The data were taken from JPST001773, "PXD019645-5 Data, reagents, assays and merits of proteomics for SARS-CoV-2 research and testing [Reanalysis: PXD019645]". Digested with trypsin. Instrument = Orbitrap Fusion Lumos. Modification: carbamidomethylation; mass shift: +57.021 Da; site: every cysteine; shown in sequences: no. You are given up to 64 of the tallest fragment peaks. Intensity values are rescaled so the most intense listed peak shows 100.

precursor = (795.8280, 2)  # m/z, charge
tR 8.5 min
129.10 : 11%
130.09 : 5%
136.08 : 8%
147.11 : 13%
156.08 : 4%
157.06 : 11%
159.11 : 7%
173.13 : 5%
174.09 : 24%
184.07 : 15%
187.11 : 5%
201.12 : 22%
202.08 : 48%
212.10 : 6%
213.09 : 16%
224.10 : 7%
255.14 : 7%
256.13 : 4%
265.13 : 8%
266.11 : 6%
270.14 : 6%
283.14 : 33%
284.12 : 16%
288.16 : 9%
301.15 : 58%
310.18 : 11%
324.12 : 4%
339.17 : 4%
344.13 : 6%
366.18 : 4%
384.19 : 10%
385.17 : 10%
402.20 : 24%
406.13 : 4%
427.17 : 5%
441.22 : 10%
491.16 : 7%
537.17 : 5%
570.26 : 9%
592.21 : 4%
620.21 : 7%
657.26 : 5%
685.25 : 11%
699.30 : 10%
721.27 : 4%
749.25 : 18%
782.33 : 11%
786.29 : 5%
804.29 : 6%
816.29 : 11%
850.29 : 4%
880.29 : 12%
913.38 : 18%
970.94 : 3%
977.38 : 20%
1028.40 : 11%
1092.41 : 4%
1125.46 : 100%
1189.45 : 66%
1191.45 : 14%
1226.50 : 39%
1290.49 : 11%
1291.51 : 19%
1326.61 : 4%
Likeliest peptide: NSVTPDMM[+15.9949]EEMYK (prob. 60%); alternatively NSVTPDM[+15.9949]MEEMYK (prob. 40%)
Same sequence; the site is what is uncertain.
Assigned peaks (best match): 129.10 is y1-H2O, 130.09 is y1-NH3, 136.08 is Y immonium, 147.11 is y1, 159.11 is SV-CO internal, 173.13 is VT-CO internal, 174.09 is a2, 184.07 is b2-H2O, 187.11 is SV internal, 201.12 is VT internal, 202.08 is b2, 213.09 is PD internal, 270.14 is SVT-H2O internal, 283.14 is b3-H2O, 284.12 is b3-NH3, 288.16 is SVT internal, 301.15 is b3, 310.18 is y2, 344.13 is PDM internal, 384.19 is b4-H2O, 385.17 is b4-NH3, 402.20 is b4, 406.13 is M[+15.9949]EE internal, 441.22 is y3, 491.16 is PDMM[+15.9949] internal, 570.26 is y4, 620.21 is PDMM[+15.9949]E internal, 699.30 is y5, 749.25 is PDMM[+15.9949]EE internal, 782.33 is y6-CH4SO, 913.38 is y7-CH4SO, 977.38 is y7, 1028.40 is y8-CH4SO, 1092.41 is y8, 1125.46 is y9-CH4SO, 1189.45 is y9, 1226.50 is y10-CH4SO